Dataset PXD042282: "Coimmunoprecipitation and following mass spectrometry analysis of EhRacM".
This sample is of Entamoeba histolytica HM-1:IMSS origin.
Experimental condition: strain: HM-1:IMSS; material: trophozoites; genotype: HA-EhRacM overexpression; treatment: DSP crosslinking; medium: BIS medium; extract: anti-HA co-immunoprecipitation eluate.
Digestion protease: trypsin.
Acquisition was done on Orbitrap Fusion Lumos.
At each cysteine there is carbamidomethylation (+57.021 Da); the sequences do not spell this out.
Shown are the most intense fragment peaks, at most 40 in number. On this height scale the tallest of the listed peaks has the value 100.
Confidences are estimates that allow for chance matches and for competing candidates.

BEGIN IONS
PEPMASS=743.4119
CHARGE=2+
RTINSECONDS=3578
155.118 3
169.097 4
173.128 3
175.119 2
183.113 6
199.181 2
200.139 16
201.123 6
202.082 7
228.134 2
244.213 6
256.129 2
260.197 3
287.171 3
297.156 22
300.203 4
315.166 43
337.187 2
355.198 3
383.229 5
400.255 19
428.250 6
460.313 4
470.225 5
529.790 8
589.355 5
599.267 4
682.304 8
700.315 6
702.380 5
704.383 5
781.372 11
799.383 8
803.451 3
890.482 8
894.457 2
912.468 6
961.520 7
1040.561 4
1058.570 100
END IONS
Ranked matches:
1. LSNIPASVDETVIK 0.99
PTMs: none | Calculated mass: 1484.8086 Da | Share of listed intensity explained: 81% | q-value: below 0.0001 | Protein match: RNA recognition motif domain containing protein (EHI_017030, C4MAK5) | Residues: 151-164 | Protein's organism: Entamoeba histolytica | Measured neutral mass: 1484.809 Da
Fragment ions:
m/z 260.197: y2
m/z 460.313: y4
m/z 589.355: y5
m/z 704.383: y6
m/z 803.451: y7
m/z 890.482: y8
m/z 961.520: y9
m/z 1058.570: y10
m/z 529.790: y10++
m/z 201.123: b2
m/z 315.166: b3
m/z 428.250: b4
m/z 1040.561: y10-H2O
m/z 183.113: b2-H2O
m/z 297.156: b3-H2O
m/z 173.128: a2
m/z 287.171: a3
m/z 400.255: a4
m/z 169.097: int PA
m/z 200.139: int NI-CO
m/z 202.082: int SN
m/z 228.134: int NI
m/z 256.129: int PAS
m/z 355.198: int PASV
m/z 470.225: int PASVD
m/z 599.267: int PASVDE